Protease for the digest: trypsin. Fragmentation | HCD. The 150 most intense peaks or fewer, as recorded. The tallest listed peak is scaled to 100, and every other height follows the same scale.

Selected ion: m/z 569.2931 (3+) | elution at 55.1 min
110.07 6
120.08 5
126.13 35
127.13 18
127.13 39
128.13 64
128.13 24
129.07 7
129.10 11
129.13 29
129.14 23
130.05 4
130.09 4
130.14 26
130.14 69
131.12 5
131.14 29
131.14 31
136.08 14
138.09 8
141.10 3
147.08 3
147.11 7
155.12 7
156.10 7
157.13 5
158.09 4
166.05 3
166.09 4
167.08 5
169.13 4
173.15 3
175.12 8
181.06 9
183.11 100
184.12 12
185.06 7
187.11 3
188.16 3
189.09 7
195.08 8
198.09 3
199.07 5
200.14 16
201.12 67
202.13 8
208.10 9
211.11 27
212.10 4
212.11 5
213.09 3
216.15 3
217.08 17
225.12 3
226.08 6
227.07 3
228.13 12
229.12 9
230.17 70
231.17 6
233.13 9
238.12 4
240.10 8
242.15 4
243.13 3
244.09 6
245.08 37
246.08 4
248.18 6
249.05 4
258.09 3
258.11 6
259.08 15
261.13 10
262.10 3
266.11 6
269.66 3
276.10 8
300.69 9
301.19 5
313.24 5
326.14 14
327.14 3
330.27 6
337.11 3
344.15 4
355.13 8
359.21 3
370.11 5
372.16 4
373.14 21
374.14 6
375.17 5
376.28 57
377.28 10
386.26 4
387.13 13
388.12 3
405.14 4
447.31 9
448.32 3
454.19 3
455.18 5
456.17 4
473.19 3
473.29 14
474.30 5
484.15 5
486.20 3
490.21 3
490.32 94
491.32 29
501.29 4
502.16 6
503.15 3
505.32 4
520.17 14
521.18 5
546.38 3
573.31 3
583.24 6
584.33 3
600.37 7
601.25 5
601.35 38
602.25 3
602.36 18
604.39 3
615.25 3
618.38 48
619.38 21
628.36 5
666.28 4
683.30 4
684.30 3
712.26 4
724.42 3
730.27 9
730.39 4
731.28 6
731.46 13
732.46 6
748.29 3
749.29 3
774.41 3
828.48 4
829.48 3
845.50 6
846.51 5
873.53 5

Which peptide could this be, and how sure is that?
1. EVDEQM(+15.99)LNIQNK(+229.16)	99%

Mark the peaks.
490.32: y2 | 230.17: tag ion | 130.14: tag reporter | 201.12: a2 | 128.13: tag reporter | 376.28: y1 | 618.38: y3 | 127.13: tag reporter | 601.35: y3-NH3 | 126.13: tag reporter | 131.14: tag reporter | 129.13: tag reporter | 131.14: tag reporter | 491.32: y2 isotope | 211.11: b2-H2O | 130.14: tag reporter | 128.13: tag reporter | 129.14: tag reporter | 373.14: internal-DEQ | 619.38: y3 isotope | 127.13: tag reporter | 602.36: y3-NH3 isotope | 326.14: b3-H2O | 520.17: internal-DEQM(+15.99) | 473.29: y2-NH3 | 387.13: internal-EQM(+15.99)-H2O | 731.46: y4 | 377.28: y1 isotope | 730.27: b6-H2O | 229.12: b2 | 355.13: internal-DEQ-H2O | 202.13: a2 isotope | 600.37: y3-H2O | 731.28: b6-H2O isotope | 732.46: y4 isotope | 231.17: tag ion isotope | 374.14: internal-DEQ isotope | 583.24: b5-H2O | 845.50: y5 | 521.18: internal-DEQM(+15.99) isotope | 375.17: internal-M(+15.99)LN | 455.18: b4-H2O | 601.25: b5 | 212.11: b2-H2O isotope | 474.30: y2-NH3 isotope | 846.51: y5 isotope | 828.48: y5-NH3 | 344.15: b3 | 405.14: internal-EQM(+15.99) | 748.29: b6 | 327.14: b3-H2O isotope | 602.25: b5 isotope | 749.29: b6 isotope | 473.19: b4 | 829.48: y5-NH3 isotope